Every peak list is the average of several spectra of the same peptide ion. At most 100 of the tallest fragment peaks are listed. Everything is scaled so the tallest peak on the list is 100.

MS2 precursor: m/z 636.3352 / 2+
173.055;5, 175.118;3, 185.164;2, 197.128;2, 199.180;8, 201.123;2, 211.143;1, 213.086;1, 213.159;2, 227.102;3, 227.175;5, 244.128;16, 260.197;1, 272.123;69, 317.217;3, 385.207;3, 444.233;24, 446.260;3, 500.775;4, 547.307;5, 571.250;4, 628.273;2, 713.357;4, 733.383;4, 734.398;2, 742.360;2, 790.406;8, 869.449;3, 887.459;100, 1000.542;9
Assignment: DGVIPGWTEGLK (99%)
Molecular formula: C58H90N14O18
Matched intensity: 90%
Taxon: Escherichia coli
Fragment assignments: 173.055 b2 | 185.164 internal-VI-CO | 211.143 internal-IP | 213.159 internal-VI | 244.128 a3 | 260.197 y2 | 272.123 b3 | 317.217 y3 | 385.207 b4 | 444.233 y8++ | 446.260 y4 | 500.775 y9++ | 547.307 y5 | 571.250 internal-PGWTE | 628.273 internal-PGWTEG | 733.383 y6 | 734.398 y6 M+1 | 790.406 y7 | 869.449 y8-H2O | 887.459 y8 | 1000.542 y9

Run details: Source species: Escherichia coli. How were the ions fragmented? By HCD.